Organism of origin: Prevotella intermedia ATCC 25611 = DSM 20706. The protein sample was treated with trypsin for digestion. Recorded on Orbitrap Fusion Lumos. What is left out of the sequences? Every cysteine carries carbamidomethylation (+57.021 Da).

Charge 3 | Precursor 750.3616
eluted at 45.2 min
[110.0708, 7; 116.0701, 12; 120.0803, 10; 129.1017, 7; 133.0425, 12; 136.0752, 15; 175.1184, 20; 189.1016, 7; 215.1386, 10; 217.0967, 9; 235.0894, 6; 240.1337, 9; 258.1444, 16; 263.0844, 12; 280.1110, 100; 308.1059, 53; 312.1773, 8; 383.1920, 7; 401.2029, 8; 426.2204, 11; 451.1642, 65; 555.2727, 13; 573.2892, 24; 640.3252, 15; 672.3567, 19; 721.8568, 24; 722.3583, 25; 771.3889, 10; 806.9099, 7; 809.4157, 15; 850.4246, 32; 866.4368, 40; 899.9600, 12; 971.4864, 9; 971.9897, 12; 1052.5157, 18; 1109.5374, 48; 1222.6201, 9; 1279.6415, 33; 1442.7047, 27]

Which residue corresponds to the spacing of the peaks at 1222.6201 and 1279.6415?
The gap amounts to 57.0214; the matching residue is glycine (G) at residue mass 57.0215.

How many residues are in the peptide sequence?
19 residues in total.

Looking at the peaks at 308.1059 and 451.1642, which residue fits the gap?
Peak-to-peak difference 143.0583; matches glutamate (E) with methylation, residue mass 143.0582.

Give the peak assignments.
175.1184 (y1), 312.1773 (y2), 426.2204 (y3), 573.2892 (y4), 672.3567 (y5), 809.4157 (y6), 866.4368 (y7), 1052.5157 (y8), 1109.5374 (y9), 555.2727 (y9^2), 1222.6201 (y10), 1279.6415 (y11), 640.3252 (y11^2), 1442.7047 (y12), 721.8568 (y12^2), 771.3889 (y13^2), 806.9099 (y14^2), 850.4246 (y15^2), 899.9600 (y16^2), 971.4864 (y17^2), 308.1059 (b2), 451.1642 (b3), 133.0425 (a1), 280.1110 (a2), 240.1337 (internal VSA-H2O), 258.1444 (internal VSA), 401.2029 (internal E[+14.0157]VSA), 110.0708 (immonium H), 120.0803 (immonium F), 136.0752 (immonium Y), 722.3583 (y12^2 13C), 971.9897 (y17^2 13C)

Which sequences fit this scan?
- CFE[+14.0157]VSAVYGLGWGHVFNHR [0.90]

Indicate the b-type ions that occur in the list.
b2 and b3.